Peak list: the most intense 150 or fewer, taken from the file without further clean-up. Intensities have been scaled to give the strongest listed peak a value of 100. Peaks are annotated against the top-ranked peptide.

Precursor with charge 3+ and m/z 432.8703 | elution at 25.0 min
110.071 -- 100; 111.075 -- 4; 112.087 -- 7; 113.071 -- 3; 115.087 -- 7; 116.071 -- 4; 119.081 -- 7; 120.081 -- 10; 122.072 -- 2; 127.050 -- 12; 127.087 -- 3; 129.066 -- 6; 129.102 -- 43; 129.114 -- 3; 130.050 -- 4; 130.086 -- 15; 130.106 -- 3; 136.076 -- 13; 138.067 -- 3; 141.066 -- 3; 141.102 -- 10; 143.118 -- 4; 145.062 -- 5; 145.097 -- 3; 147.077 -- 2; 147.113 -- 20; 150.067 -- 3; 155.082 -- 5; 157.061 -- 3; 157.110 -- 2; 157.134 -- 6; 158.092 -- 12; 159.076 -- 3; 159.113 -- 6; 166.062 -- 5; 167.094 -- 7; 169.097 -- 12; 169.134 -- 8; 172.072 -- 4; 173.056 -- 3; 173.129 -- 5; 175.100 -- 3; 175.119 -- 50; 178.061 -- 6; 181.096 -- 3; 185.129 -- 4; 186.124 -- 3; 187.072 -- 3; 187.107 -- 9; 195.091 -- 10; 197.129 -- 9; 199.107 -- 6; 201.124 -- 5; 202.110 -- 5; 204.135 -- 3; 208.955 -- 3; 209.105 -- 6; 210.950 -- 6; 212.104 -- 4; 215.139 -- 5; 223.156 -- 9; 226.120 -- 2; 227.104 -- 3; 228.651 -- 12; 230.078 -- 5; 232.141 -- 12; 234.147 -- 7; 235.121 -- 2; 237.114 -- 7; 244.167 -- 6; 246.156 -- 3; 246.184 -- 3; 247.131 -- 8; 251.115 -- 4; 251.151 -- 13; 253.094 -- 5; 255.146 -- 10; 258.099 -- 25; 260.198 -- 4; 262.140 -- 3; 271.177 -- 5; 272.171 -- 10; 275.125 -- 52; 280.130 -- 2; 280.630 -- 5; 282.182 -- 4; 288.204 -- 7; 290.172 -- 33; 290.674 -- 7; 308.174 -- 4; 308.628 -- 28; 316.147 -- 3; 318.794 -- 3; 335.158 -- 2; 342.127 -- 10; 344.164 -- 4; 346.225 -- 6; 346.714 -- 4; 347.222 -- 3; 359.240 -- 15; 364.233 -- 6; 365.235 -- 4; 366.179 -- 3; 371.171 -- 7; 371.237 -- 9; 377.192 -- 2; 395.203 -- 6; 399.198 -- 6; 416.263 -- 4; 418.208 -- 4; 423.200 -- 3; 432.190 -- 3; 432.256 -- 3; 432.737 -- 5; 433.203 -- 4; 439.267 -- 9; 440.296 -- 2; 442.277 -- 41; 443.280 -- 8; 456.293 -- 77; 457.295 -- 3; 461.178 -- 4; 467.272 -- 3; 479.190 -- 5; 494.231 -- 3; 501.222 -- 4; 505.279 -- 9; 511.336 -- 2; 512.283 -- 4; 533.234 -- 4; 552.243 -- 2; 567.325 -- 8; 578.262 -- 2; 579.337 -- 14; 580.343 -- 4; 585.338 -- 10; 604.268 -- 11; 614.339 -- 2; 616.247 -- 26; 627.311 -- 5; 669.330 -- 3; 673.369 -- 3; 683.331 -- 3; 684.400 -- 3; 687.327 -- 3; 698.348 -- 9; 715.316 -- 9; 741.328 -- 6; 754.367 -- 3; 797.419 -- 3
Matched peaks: y1 +R (175.119); y2 +G (232.141); y4 +AD (418.208); y5 +D (533.234); y6 +A (604.268); y7 +H (741.328); y7++ (371.171); b2 +GD (173.056); y1-H2O (157.110); y1-NH3 (158.092); a2 (145.062); imm H (110.071); imm R-NH3 (112.087); imm R (129.114); imm H iso1 (111.075)
Candidate peptides:
1. GDLGNVHADADGR	very strong
Molecular formula: C51H81N19O21
Calculated monoisotopic mass: 1295.5854 Da
Precursor error: +2.8 ppm
Explained intensity: 19%
Precursor neutral mass: 1295.589 Da
Residues whose order the peaks leave open: G1-D2, L3-V6, A10-D11

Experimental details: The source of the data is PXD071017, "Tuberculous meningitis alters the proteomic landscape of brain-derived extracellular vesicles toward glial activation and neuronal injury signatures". Organism: Oryctolagus cuniculus. Sample conditions: material: brain-derived extracellular vesicles. Proteolysis: trypsin. Acquisition was done on Orbitrap Exploris 240.